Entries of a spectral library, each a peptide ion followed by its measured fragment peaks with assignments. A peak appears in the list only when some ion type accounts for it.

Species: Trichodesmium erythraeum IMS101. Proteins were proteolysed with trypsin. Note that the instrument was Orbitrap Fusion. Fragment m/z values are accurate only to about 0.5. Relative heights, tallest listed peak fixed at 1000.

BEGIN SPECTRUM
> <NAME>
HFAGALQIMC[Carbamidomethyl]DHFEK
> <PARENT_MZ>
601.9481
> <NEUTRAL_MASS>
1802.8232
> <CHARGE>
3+
Peak m/z,INTENSITY,Annotation
147.17,114,y1
257.17,275,a2
276.15,130,y2
285.17,488,b2
338.15,152,b3-H2O or y5²⁺
356.18,79,b3
413.16,295,b4
423.24,209,y3
441.19,92,y10³⁺
456.24,239,a5
484.27,1000,b5
543.29,60,y4-NH3
560.24,429,y4
569.28,190,a6
597.32,702,b6
657.28,100,y5-H2O
675.32,113,y5
691.23,169,b12²⁺
707.31,63,b7-H2O
817.34,59,y6-H2O
818.31,68,y6-NH3
835.33,380,y6
836.30,233,y6 isotope
838.36,133,b8
839.45,75,b8 isotope
966.36,454,y7
967.34,359,y7 isotope
1079.41,265,y8
1190.45,102,y9-NH3
END SPECTRUM
Match probability: 99%

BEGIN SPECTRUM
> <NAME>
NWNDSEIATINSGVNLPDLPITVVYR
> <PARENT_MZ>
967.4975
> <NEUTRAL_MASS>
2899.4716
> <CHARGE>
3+
Peak m/z,INTENSITY,Annotation
159.10,64,immonium W
175.18,78,y1
273.11,134,a2
284.09,90,b2-NH3
338.21,44,y2
437.24,99,y3
513.20,50,b4-NH3
530.27,44,b4
637.39,97,y5
750.50,56,y6
847.51,397,y7
848.45,237,y7 isotope
859.29,71,b7
960.57,269,y8
1172.64,1000,y10
1173.61,910,y10 isotope
1285.70,54,y11
1399.63,92,y12
1400.82,68,y12 isotope
END SPECTRUM
Match probability: 99%

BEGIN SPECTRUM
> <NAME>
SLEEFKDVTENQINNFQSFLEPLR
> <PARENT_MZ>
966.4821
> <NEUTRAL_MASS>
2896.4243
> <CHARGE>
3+
Peak m/z,INTENSITY,Annotation
173.27,448,a2
175.20,207,y1
201.24,287,b2
330.30,158,b3
385.36,1000,y3
386.36,228,y3 isotope
441.30,57,b4-H2O
459.33,184,b4
496.38,64,y4-H2O
514.39,414,y4
515.39,132,y4 isotope
578.34,60,a5
588.35,59,b5-H2O
606.36,99,b5
627.45,338,y5
628.45,146,y5 isotope
710.84,96,b12²⁺
730.39,62,y12-H2O²⁺
774.52,381,y6
775.51,198,y6 isotope
815.46,91,b14-H2O²⁺
831.41,100,b7-H2O
843.45,63,y7-H2O
849.43,274,b7
861.51,832,y7
862.50,447,y7 isotope
948.48,237,b8
949.48,144,b8 isotope
971.51,94,y8-H2O
972.50,149,y8-NH3
973.50,105,y8-NH3 isotope
989.56,637,y8
990.53,387,y8 isotope
1031.50,70,b9-H2O
1049.47,100,b9
1050.54,65,b9 isotope
1136.56,455,y9
1137.55,341,y9 isotope
1160.50,71,b10-H2O
1178.54,129,b10
1179.53,98,b10 isotope
1250.61,255,y10
1251.60,233,y10 isotope
1292.52,74,b11
1293.55,73,b11 isotope
1347.63,188,y11-NH3
1348.63,153,y11-NH3 isotope
1364.65,572,y11
1365.67,601,y11 isotope
1420.60,67,b12
1421.60,63,b12 isotope
1477.74,89,y12
END SPECTRUM
Match probability: 99%

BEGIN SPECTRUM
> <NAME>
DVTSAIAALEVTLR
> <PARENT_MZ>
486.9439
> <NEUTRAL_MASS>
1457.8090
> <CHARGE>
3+
Peak m/z,INTENSITY,Annotation
157.15,162,y1-H2O
175.13,263,y1
187.12,977,a2
215.11,244,b2
270.17,40,y2-H2O
271.18,80,y2-NH3
288.26,141,y2
298.15,54,b3-H2O
316.18,73,b3
371.23,46,y3-H2O
372.20,84,y3-NH3
385.12,110,b4-H2O
389.26,412,y3
390.29,71,y3 isotope
456.19,275,b5-H2O
457.21,51,b5-H2O isotope
470.27,57,y4-H2O
474.20,110,b5
569.28,64,b6-H2O
587.25,87,b6
588.29,39,b6 isotope
599.34,211,y5-H2O
617.35,1000,y5
618.33,323,y5 isotope
640.33,74,b7-H2O
658.27,70,b7
711.36,53,b8-H2O
729.41,41,b8
730.42,504,y6
731.39,213,y6 isotope
801.45,530,y7
802.45,242,y7 isotope
872.48,678,y8
873.46,313,y8 isotope
985.55,113,y9
986.54,64,y9 isotope
1056.56,68,y10
1057.64,47,y10 isotope
END SPECTRUM
Match probability: 99%